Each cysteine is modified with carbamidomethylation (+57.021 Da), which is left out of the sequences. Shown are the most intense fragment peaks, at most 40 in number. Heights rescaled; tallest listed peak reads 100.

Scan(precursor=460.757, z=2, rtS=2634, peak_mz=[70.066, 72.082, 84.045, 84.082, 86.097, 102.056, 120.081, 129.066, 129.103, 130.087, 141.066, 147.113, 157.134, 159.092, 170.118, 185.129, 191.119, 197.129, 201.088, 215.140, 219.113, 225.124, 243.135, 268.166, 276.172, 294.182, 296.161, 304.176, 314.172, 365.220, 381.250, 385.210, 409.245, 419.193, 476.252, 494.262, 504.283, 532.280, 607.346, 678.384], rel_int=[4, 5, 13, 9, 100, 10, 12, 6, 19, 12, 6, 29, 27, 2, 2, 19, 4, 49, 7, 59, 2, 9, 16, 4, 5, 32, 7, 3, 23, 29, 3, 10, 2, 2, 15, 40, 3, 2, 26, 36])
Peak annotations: {"y1": 147.113, "y2": 294.182, "y3": 365.220, "y4": 494.262, "y5": 607.346, "y5++": 304.176, "y6": 678.384, "b2": 243.135, "b3": 314.172, "y1-H2O": 129.103, "y1-NH3": 130.087, "y2-H2O": 276.172, "y4-H2O": 476.252, "b2-H2O": 225.124, "b3-H2O": 296.161, "b4-H2O": 409.245, "a1": 102.056, "a2": 215.140, "int LA-CO": 157.134, "int LA": 185.129, "int AF-CO": 191.119, "int EA": 201.088, "int AF": 219.113, "int ALEA": 385.210, "imm E-H2O": 84.045, "imm K-NH3": 84.082, "imm L/I": 86.097, "imm F": 120.081}
Call: ELALEAFK
Probability: 99%
Monoisotopic mass: 919.5015 Da
Matched intensity: 87%
Protein match: Uncharacterized protein (FUG_LOCUS356340, A0A2H3FGB4)

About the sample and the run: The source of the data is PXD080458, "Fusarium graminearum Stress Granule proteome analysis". The sample under study is from Fusarium graminearum. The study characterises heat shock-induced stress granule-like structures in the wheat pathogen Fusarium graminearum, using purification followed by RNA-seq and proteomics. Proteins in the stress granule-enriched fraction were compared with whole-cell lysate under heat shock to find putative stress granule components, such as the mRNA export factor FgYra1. Conditions of this sample: extract: stress granule-enriched fraction. The digest was prepared with trypsin. The mass spectrometer was Q Exactive.